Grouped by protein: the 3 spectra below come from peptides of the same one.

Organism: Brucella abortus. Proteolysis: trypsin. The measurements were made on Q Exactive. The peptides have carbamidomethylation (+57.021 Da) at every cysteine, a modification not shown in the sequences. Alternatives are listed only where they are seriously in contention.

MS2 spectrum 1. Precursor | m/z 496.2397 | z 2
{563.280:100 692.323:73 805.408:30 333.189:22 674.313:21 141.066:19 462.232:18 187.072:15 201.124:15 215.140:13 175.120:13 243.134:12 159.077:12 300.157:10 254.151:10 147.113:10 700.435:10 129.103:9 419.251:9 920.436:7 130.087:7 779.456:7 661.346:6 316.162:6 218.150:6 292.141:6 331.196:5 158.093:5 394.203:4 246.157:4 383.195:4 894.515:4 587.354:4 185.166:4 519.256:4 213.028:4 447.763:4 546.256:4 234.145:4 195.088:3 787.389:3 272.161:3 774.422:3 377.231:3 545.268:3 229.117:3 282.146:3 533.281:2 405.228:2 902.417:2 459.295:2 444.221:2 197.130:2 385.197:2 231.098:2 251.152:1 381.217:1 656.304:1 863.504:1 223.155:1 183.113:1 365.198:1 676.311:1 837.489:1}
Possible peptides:
  ADLETESAR, 99%
Peak labels: 175.120 [y1] | 246.157 [y2] | 333.189 [y3] | 462.232 [y4] | 563.280 [y5] | 282.146 [y5^2] | 692.323 [y6] | 805.408 [y7] | 920.436 [y8] | 187.072 [b2] | 300.157 [b3] | 158.093 [y1-NH3] | 316.162 [y3-NH3] | 444.221 [y4-H2O] | 545.268 [y5-H2O] | 546.256 [y5-NH3] | 674.313 [y6-H2O] | 394.203 [y7-H2O^2] | 902.417 [y8-H2O] | 159.077 [a2] | 272.161 [a3] | 201.124 [int. DL-CO] | 215.140 [int. LE-CO] | 229.117 [int. DL] | 231.098 [int. ET] | 243.134 [int. LE]

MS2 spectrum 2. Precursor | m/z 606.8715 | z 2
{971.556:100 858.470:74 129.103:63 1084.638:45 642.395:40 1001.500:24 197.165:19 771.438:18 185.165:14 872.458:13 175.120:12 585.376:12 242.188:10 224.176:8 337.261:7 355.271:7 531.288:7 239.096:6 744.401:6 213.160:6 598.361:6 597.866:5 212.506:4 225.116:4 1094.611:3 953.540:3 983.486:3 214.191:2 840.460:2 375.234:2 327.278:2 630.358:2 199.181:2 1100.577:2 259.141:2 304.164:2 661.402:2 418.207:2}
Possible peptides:
  KLLSEGPIVTR, 99%
Peak labels: 175.120 [y1] | 375.234 [y3] | 585.376 [y5] | 642.395 [y6] | 771.438 [y7] | 858.470 [y8] | 971.556 [y9] | 1084.638 [y10] | 242.188 [b2] | 355.271 [b3] | 259.141 [y2-NH3] | 840.460 [y8-H2O] | 953.540 [y9-H2O] | 224.176 [b2-H2O] | 337.261 [b3-H2O] | 214.191 [a2] | 327.278 [a3] | 597.866 [prec-H2O^2] | 598.361 [prec-NH3^2]
Probable co-eluting peptide: LVEGANVINER/2 at m/z 607.33, with 213.160 [b2] | 304.164 [y2] | 418.207 [y3] | 531.288 [y4] | 630.358 [y5] | 744.401 [y6] | 872.458 [y8] | 1001.500 [y9] | 1100.577 [y10]

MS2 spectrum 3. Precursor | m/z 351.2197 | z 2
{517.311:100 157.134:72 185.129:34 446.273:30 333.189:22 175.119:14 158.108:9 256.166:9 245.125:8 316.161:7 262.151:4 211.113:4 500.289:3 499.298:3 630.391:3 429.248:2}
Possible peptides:
  ALALASR, 99%
Peak labels: 175.119 [y1] | 262.151 [y2] | 333.189 [y3] | 446.273 [y4] | 517.311 [y5] | 630.391 [y6] | 185.129 [b2] | 256.166 [b3] | 245.125 [y2-NH3] | 316.161 [y3-NH3] | 429.248 [y4-NH3] | 499.298 [y5-H2O] | 157.134 [a2]

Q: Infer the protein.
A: DUF2059 domain-containing protein (BruAb1_1016, Q57DB8).

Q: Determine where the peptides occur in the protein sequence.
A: ALALASR (86-92), ADLETESAR (94-102), KLLSEGPIVTR (127-137).

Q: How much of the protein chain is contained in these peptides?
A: 27 of its 178 residues (15%).